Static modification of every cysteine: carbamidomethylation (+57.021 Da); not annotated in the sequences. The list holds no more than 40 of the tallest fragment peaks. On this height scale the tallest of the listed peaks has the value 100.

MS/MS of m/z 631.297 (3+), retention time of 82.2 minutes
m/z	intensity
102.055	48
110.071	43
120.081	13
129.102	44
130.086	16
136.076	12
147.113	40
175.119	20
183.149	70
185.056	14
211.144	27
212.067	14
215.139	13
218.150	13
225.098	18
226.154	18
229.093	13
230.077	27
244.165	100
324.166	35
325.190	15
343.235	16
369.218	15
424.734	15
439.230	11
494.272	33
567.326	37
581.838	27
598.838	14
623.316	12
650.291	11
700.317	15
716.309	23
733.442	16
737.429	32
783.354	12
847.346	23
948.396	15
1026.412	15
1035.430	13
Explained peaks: {"102.055": "imm E", "110.071": "imm H", "129.102": "y1-H2O", "130.086": "y1-NH3", "147.113": "y1", "183.149": "a2", "211.144": "b2", "225.098": "SH internal", "226.154": "y2-H2O", "229.093": "NN internal", "244.165": "y2", "324.166": "SHV internal", "325.190": "b3", "343.235": "y3", "369.218": "y7++", "424.734": "y8-H2O++", "439.230": "b4", "567.326": "y5", "650.291": "b6-NH3", "737.429": "y7", "1026.412": "b9"}
Possible identities:
#1 PLNNNNEDDEGISHVPK, probability 99%
PTMs: none | Monoisotopic mass: 1890.8708 Da

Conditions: Source organism: Homo sapiens. Sample conditions: material: cell line; strain: TYKNUCP. Digestion was done with trypsin. MS/MS fragmentation: HCD.